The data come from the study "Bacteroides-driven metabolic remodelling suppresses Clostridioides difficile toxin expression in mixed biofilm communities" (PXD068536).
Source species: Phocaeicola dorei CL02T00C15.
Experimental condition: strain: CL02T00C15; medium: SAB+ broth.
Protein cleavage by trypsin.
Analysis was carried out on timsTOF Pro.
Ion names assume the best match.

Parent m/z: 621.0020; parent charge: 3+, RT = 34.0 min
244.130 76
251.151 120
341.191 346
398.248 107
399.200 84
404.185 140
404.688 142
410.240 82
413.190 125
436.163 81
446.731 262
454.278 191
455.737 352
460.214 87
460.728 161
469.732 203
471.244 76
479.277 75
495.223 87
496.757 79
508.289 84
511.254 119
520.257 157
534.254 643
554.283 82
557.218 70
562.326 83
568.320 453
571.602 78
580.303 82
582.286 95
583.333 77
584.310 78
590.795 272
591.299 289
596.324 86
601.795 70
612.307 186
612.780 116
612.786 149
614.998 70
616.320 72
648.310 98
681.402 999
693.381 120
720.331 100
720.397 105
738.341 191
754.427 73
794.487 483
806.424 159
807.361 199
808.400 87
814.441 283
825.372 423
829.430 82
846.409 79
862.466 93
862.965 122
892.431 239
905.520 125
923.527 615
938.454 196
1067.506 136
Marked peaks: 341.191 [y3 +HGK]; 454.278 [y4 +I]; 568.320 [y5 +N]; 681.402 [y6 +I]; 794.487 [y7 +I]; 923.527 [y8 +E]; 562.326 [y10^2+ +SI]; 862.466 [y15^2+]; 251.151 [b2 +HL]; 508.289 [b4 +KE]; 738.341 [b6 +DD]; 825.372 [b7 +S]; 413.190 [b7^2+]; 938.454 [b8 +I]; 469.732 [b8^2+]; 1067.506 [b9 +E]; 534.254 [b9^2+]; 590.795 [b10^2+ +I]; 829.430 [b14^2+]; 905.520 [y8-H2O]; 720.331 [b6-H2O]; 807.361 [b7-H2O]; 404.185 [b7-H2O^2+]; 460.728 [b8-H2O^2+]; 582.286 [b10-NH3^2+]; 614.998 [p-H2O^3+]; 404.688 [b7-H2O^2+ isotope]; 591.299 [b10^2+ isotope]; 862.965 [y15^2+ isotope]
Leading candidate: HLKEDDSIEIINIHGK
Estimated probability: 99%
Mods: none
Calculated mass: 1859.9741 Da
Precursor mass error: +5.4 ppm
Backbone bonds with an ion: 12 of 15
Neutral mass: 1859.984 Da
Residues the ladder does not order: K3-E4, G15-K16